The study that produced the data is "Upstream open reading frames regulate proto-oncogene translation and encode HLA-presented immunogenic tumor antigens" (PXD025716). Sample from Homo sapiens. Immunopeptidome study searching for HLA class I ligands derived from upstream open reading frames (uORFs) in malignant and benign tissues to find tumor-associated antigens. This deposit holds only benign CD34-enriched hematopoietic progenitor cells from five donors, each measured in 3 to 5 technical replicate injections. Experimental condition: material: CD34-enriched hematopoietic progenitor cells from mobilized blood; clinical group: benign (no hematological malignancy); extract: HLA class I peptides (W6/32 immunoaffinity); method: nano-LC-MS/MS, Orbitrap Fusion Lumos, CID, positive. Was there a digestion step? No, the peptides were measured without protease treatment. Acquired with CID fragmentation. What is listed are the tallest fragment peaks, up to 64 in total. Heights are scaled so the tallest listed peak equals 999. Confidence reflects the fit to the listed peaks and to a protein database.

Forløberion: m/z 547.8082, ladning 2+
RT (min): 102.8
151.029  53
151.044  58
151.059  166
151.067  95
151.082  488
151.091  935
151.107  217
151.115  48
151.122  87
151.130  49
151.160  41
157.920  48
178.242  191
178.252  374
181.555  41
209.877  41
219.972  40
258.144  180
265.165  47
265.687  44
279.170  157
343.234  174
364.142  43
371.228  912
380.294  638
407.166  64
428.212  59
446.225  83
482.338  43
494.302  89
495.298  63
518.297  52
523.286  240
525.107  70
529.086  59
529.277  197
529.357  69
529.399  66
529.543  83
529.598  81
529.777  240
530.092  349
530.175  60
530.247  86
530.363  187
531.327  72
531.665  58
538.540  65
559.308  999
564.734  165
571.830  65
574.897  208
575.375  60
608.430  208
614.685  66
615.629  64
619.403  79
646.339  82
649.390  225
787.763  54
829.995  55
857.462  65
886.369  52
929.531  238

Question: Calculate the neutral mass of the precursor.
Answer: Computed: 1093.602 Da. Method: (m/z − 1.00728) × 2.

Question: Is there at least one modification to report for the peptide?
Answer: No.

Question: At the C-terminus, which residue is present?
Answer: Residue: phenylalanine (F).

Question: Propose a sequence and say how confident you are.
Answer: GTSSLISGLIF
Certainty: very high, 99%

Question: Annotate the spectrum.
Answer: 279.17 [y2]; 428.21 [b5-H2O]; 446.23 [b5]; 518.30 [y5-H2O]; 559.31 [b6]; 646.34 [b7]; 649.39 [y6]; 929.53 [b10]

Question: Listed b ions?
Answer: b5, b6, b7 and b10.